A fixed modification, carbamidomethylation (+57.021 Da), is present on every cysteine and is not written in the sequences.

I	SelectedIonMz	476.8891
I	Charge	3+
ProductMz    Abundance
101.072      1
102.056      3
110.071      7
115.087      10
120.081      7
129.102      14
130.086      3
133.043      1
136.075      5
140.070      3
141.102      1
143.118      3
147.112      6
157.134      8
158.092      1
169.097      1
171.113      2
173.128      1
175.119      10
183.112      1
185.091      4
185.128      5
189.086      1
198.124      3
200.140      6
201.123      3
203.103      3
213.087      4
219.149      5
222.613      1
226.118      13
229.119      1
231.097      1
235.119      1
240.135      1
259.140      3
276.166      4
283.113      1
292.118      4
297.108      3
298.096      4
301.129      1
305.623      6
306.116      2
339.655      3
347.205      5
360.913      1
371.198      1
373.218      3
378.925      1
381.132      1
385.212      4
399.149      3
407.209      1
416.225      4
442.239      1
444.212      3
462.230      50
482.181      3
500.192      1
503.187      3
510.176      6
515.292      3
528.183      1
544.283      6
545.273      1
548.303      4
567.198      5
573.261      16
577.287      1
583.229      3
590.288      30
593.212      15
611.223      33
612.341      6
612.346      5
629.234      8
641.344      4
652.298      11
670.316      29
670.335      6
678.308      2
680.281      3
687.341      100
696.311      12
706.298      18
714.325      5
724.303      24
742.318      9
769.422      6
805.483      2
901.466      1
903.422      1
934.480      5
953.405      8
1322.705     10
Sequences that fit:
* ETCHTLPQS[Formyl]ATR: good, 90%
PTMs: formylation on S9
Theoretical neutral mass: 1427.6463 Da
Mass error: -0.6 ppm
Explained intensity: 58%
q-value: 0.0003
Observed mass: 1427.645 Da
Peak annotations:
- y6, 687.341
- y4, 462.230
- b5-H2O, 611.223
- y5, 590.288
- y6-NH3, 670.316
- b6-H2O, 724.303
- y5-NH3, 573.261
- internal-PQ, 226.118
- y1, 175.119
- b6, 742.318
- b5, 629.234
- imm H, 110.071
- b4-H2O, 510.176
- a6, 714.325
- y3, 347.205
- b2-H2O, 213.087
- y2, 276.166
- internal-CH, 298.096
- internal-PQ-CO, 198.124
- a2, 203.103
- a1, 102.056
- y2-NH3, 259.140
- b5-H2O^2, 306.116
- imm Q, 101.072
- a4, 500.192
- y8-H2O^2, 442.239
- y1-NH3, 158.092
- y8, 901.466
- b4, 528.183
- imm C(cam), 133.043
- b2, 231.097
- y4-H2O^2, 222.613

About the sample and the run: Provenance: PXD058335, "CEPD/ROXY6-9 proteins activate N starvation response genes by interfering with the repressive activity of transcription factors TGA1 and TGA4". Organism: Arabidopsis thaliana. The sample: strain: Col-0; material: root; treatment: biotin 150 µM, 1 h; extract: streptavidin pull-down of biotinylated proteins. The digestion used trypsin. The spectra were recorded on Q Exactive HF. Note that fragments of known charge are reported as if singly charged.